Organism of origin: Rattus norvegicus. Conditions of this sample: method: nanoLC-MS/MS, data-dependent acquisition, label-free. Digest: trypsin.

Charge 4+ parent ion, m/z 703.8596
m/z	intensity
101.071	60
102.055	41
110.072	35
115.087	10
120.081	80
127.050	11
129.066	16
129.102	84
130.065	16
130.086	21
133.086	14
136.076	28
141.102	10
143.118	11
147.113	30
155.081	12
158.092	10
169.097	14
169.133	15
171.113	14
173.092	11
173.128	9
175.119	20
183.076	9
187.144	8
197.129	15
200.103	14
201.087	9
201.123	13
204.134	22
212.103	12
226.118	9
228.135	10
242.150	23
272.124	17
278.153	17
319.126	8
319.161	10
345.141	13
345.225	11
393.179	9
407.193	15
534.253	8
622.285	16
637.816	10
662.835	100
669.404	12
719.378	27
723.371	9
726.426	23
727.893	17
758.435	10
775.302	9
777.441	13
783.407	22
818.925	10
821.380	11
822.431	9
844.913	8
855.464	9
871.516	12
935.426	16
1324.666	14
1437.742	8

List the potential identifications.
{"LQEHLRPYATDLQAQINAQTQDMK": "99%"}

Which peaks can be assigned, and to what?
147.113 (y1) | 278.153 (y2) | 393.179 (y3) | 622.285 (y5) | 821.380 (y7) | 935.426 (y8) | 242.150 (b2) | 777.441 (b6) | 1324.666 (b11) | 662.835 (b11²⁺) | 1437.742 (b12) | 719.378 (b12²⁺) | 783.407 (b13²⁺) | 818.925 (b14²⁺) | 129.102 (y1-H2O) | 130.086 (y1-NH3) | 345.141 (internal TQD) | 101.071 (immonium Q) | 102.055 (immonium E) | 110.072 (immonium H) | 136.076 (immonium Y)

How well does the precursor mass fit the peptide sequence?
With a calculated m/z of 703.8566, the error comes to +4.2 ppm.

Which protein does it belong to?
Apolipoprotein A-IV (Apoa4, P02651), residues 131 to 154.